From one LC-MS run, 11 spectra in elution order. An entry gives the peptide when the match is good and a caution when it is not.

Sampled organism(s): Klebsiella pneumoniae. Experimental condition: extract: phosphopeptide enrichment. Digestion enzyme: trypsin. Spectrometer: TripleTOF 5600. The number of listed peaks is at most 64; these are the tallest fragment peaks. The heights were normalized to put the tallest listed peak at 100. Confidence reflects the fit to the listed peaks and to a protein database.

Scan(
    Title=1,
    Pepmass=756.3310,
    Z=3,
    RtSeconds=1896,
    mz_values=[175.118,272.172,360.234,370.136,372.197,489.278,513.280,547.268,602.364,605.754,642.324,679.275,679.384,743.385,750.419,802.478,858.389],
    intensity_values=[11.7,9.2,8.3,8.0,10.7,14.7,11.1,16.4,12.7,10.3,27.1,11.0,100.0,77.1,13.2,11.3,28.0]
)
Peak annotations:
  175.118 y1 +R
  272.172 y2 +P
  547.268 y4 +QM(ox)
  743.385 y6 +PV
  372.197 y6²⁺
  513.280 b4
  642.324 b5 +E
  858.389 b7 +SE
  679.384 y6-CH4SO
Likeliest peptide: NRLEESEAS(ph)NDQAPVQM(ox)PR [more likely than not, 80%] or NRLEES(ph)EASNDQAPVQM(ox)PR [less likely, 5%]
Localization is not certain.

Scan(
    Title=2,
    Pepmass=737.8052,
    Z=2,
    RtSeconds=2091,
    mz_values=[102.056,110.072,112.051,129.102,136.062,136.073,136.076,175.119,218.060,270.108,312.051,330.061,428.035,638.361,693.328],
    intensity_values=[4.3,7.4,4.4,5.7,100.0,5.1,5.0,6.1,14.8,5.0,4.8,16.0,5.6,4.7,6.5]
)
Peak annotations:
  175.119 y1 +R
  693.328 y5
  218.060 b2 +GC(cam)
  102.056 E immonium
  136.076 Y immonium
Likeliest peptide: GC(cam)ETNGYEQFNR [highly likely, 90%]
Modifications: carbamidomethylation on C2
Mass error: +1.1 ppm
Explained intensity: 19%
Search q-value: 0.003
Residues whose order the peaks leave open: G1-C2, E3-Y7, E8-N11

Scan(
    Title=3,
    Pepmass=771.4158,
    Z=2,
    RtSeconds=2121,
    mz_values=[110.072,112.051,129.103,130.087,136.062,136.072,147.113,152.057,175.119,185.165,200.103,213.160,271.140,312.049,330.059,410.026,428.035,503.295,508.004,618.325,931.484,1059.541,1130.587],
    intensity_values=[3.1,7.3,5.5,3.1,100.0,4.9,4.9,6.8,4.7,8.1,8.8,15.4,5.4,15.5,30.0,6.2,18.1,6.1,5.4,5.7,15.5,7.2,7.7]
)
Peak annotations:
  147.113 y1 +K
  503.295 y4 +AER
  618.325 y5 +D
  931.484 y8 +AEI
  1059.541 y9 +Q
  1130.587 y10 +A
  213.160 b2 +IV
  129.103 y1-H2O
  130.087 y1-NH3
  185.165 a2
  271.140 int. AQA
Likeliest peptide: IVAQAQAEIDAERK [almost certain, 99%]
Modifications: none
Mass error: -2.5 ppm
Explained intensity: 29%
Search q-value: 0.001
Protein: ATP synthase subunit b (atpF, A6TG40)
Residues whose order the peaks leave open: I1-V2, A3-Q4, A7-I9, A11-R13

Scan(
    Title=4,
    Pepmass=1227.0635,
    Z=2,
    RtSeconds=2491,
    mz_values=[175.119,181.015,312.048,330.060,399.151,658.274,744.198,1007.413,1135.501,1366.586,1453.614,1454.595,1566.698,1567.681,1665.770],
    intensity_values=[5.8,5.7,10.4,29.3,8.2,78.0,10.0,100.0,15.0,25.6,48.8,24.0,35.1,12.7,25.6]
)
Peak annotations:
  175.119 y1 +R
  658.274 y5
  1007.413 y8 +PHD
  1135.501 y9 +K
  1366.586 y11 +AC(cam)
  1453.614 y12 +S
  1566.698 y13 +L
  1665.770 y14 +V
Likeliest peptide: LGSESWQVLSAC(cam)KPHDC(cam)GHER [highly likely, 90%]
Modifications: carbamidomethylation on C12 and carbamidomethylation on C17
Mass error: +4.6 ppm
Explained intensity: 77%
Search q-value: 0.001
Residues whose order the peaks leave open: L1-Q7, A11-C12, P14-D16, C17-E20

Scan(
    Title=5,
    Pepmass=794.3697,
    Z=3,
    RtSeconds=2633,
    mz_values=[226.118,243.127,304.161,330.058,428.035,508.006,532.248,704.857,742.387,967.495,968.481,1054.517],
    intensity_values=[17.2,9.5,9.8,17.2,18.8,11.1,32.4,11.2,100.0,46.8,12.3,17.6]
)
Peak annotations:
  304.161 y2 +ER
  532.248 y6
  742.387 y8 +PL
  967.495 y10 +PQ
  1054.517 y11 +S
  226.118 int. PQ
Likeliest peptide: ALMVHVGGDNM(ox)ADSPQPLGGGGER [less likely, 30%] or ALM(ox)VHVGGDNMADSPQPLGGGGER [less likely, 25%]
Localization is not certain.

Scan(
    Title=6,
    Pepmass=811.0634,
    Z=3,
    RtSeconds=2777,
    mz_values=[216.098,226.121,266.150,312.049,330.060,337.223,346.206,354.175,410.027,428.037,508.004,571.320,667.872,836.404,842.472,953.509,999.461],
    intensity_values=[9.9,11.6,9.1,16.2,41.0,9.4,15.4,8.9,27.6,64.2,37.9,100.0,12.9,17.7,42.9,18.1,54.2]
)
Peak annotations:
  346.206 y4
  571.320 y6 +PQ
  842.472 y9 +GTI
  216.098 b2 +SQ
  999.461 b9
  953.509 y10-NH3
  667.872 y14-H3PO4²⁺
  354.175 int. PQAG
Likeliest peptide: SQTVHFQGNPVS(ph)VQGTIPQAGAK [about even, 60%]

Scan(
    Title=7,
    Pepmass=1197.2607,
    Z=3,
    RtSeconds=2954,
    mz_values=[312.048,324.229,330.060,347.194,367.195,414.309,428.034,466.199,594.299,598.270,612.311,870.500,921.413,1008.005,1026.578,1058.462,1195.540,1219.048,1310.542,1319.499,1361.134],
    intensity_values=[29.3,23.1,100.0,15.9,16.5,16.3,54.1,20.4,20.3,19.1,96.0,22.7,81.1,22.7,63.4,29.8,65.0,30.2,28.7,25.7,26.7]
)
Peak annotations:
  347.194 y3 +AEK
  612.311 y6 +HGA
  921.413 y9 +GHD
  1058.462 y10 +H
  1195.540 y11 +H
  598.270 y11²⁺
  1310.542 y12 +D
  870.500 b8
  1026.578 b10 +GV
  594.299 y6-H2O
  324.229 int. PLL
Likeliest peptide: KVTIAELDGVKPLLITGADDDDDHHGHDHGAAEK [about even, 60%]

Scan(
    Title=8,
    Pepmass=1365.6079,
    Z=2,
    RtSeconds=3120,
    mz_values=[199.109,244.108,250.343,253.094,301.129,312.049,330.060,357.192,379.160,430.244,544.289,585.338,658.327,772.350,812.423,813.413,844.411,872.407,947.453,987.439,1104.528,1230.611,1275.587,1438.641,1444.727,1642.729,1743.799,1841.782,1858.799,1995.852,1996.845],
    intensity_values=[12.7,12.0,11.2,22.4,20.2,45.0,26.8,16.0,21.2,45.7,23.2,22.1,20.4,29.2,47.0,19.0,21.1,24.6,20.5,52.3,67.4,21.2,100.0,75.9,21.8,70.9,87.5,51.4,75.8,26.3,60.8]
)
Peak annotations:
  430.244 y4
  544.289 y5 +N
  658.327 y6 +N
  1104.528 y10
  1275.587 y12 +GN
  1438.641 y13 +Y
  1642.729 y15 +GF
  1743.799 y16 +T
  1858.799 y17 +D
  1995.852 y18 +H
  357.192 b3 +LGW
  872.407 b7
  987.439 b8 +D
  1841.782 y17-NH3
  844.411 a7
  199.109 int. PT
  244.108 int. GW
  253.094 int. HD
  301.129 int. YH
  379.160 int. SQY
  1996.845 y18+i
Likeliest peptide: LGWSQYHDTGFYGNGFQNNNGPTR [highly likely, 90%]
Modifications: none
Mass error: +0.2 ppm
Explained intensity: 77%
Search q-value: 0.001
Residues whose order the peaks leave open: L1-W3, S4-Y6, G10-F11, G13-N14, G15-N18, G21-R24

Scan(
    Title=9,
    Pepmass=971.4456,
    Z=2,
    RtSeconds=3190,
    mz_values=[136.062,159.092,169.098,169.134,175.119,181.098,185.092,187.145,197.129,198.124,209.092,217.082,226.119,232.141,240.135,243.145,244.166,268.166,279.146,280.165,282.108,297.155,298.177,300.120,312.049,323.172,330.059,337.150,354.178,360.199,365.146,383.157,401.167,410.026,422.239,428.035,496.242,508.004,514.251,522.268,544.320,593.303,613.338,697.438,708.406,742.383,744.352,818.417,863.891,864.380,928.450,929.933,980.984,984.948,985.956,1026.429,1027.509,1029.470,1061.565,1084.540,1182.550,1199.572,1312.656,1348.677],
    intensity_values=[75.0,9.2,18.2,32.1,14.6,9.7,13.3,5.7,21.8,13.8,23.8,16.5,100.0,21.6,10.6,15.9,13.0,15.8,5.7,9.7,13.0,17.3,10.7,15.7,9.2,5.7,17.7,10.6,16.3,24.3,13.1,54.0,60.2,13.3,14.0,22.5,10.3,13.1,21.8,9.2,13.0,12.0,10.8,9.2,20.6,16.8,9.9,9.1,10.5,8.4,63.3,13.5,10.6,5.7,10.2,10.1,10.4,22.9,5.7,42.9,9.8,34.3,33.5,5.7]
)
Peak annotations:
  175.119 y1 +R
  232.141 y2 +G
  360.199 y3 +Q
  544.320 y5 +AI
  1026.429 y9
  217.082 b2 +DT
  613.338 y6-H3PO4
  742.383 y7-H3PO4
  928.450 y9-H3PO4
  1027.509 y10-H3PO4
  1084.540 y11-H3PO4
  1199.572 y12-H3PO4
  1312.656 y13-H3PO4
  300.120 b3-H2O
  401.167 b4-H2O
  514.251 b5-H2O
Likeliest peptide: DTTTIIDGVGEES(ph)AIQGR [almost certain, 99%]
Modifications: phosphorylation on S13
Mass error: +2.0 ppm
Explained intensity: 34%
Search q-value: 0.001
Residues whose order the peaks leave open: D1-T2, T3-V9, G10-S13, A14-I15

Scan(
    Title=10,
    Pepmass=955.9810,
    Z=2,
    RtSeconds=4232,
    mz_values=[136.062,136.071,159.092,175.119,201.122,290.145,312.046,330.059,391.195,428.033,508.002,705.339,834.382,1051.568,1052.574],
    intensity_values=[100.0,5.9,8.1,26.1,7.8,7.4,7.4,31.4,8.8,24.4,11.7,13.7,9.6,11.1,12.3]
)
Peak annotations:
  175.119 y1 +R
  290.145 y2 +D
  391.195 y3 +T
  1051.568 y9
  201.122 b2 +VT
  1052.574 y9+i
Likeliest peptide: VTTENSEVFLMGLVTDR [highly likely, 90%]
Modifications: none
Mass error: +1.0 ppm
Explained intensity: 26%
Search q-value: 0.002
Residues whose order the peaks leave open: V1-T2, T3-V8, F9-V14

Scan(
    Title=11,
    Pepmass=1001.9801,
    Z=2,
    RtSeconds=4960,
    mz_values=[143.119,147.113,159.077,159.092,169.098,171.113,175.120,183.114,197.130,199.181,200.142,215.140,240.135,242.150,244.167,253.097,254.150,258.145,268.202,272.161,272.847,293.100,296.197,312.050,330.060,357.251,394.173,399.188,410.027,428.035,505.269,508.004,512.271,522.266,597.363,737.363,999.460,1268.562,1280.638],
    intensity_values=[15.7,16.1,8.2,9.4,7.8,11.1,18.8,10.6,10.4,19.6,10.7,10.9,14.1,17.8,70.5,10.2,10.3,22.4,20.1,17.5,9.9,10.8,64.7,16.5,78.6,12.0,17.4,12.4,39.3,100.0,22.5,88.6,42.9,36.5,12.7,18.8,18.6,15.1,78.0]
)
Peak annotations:
  175.120 y1 +R
  737.363 y6
  999.460 y8 +FD
  1280.638 y11 +PAI
  394.173 b3 +S(ph)LI
  183.114 b2-H3PO4
  296.197 b3-H3PO4
  512.271 b5-H3PO4
  253.097 a2
Likeliest peptide: S(ph)LITDLPAIFDQFSEAR [highly likely, 90%]
Modifications: phosphorylation on S1
Mass error: +0.4 ppm
Explained intensity: 27%
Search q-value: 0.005
Residues whose order the peaks leave open: S1-I3, T4-L6, P7-I9, F10-D11, Q12-A16